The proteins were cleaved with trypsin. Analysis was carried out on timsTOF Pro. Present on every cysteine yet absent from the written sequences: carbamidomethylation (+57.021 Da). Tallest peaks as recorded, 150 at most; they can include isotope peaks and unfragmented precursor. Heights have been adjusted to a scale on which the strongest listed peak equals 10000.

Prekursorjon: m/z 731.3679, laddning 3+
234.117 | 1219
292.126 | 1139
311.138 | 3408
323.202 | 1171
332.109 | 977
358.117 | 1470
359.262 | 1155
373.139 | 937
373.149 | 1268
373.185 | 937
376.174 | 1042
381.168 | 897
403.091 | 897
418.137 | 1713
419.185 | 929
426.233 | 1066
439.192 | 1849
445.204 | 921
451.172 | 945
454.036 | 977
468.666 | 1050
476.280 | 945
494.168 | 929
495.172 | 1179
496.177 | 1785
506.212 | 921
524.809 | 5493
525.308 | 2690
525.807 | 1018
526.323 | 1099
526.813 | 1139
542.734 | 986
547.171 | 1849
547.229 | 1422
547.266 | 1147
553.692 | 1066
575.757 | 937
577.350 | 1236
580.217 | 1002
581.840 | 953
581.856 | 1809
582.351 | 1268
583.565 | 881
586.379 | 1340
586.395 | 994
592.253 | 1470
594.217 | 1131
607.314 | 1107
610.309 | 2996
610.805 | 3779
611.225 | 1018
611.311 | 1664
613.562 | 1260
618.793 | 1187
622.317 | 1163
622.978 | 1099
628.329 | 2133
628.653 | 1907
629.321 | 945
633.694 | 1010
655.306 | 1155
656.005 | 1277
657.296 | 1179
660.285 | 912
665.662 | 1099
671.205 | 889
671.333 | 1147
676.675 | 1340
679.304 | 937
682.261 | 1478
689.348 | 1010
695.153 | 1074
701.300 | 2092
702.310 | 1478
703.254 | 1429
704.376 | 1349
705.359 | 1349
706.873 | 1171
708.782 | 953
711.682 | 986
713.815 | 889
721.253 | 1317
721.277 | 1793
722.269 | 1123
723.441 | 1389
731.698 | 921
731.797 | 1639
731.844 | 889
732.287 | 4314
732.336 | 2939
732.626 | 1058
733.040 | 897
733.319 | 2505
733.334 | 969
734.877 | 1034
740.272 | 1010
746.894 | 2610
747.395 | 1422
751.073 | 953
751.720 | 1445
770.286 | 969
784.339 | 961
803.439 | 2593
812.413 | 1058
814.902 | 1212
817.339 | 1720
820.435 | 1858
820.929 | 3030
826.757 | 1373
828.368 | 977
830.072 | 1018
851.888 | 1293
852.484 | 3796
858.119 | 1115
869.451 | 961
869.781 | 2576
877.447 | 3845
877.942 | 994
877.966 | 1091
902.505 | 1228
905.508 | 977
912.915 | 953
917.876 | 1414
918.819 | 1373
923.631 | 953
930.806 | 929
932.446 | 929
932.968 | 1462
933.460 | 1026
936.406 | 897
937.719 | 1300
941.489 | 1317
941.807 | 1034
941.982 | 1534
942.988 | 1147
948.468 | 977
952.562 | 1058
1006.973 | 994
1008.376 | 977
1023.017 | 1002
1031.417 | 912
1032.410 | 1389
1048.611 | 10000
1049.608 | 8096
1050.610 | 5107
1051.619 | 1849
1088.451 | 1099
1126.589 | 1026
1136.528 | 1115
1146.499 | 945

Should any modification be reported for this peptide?
No, none.

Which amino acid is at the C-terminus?
Lysine, i.e. K.

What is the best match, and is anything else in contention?
FYQNFSDEIPVEHQVLVK (0.99)

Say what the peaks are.
311.138 -> b2, 332.109 -> int(SDE), 359.262 -> y3, 439.192 -> b3, 476.280 -> y8++, 524.809 -> y9++, 525.308 -> y9++ isotope, 525.807 -> y9++ 2nd isotope, 586.395 -> y5, 723.441 -> y6, 746.894 -> y13++, 747.395 -> y13++ isotope, 820.435 -> y14++, 852.484 -> y7, 877.447 -> y15++, 877.942 -> y15++ isotope, 932.968 -> y16-NH3++, 941.489 -> y16++, 1023.017 -> y17++, 1031.417 -> b8, 1048.611 -> y9, 1049.608 -> y9 isotope, 1050.610 -> y9 2nd isotope, 1051.619 -> y9 3rd isotope

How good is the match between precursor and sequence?
-6.0 ppm, based on a calculated m/z of 731.3723.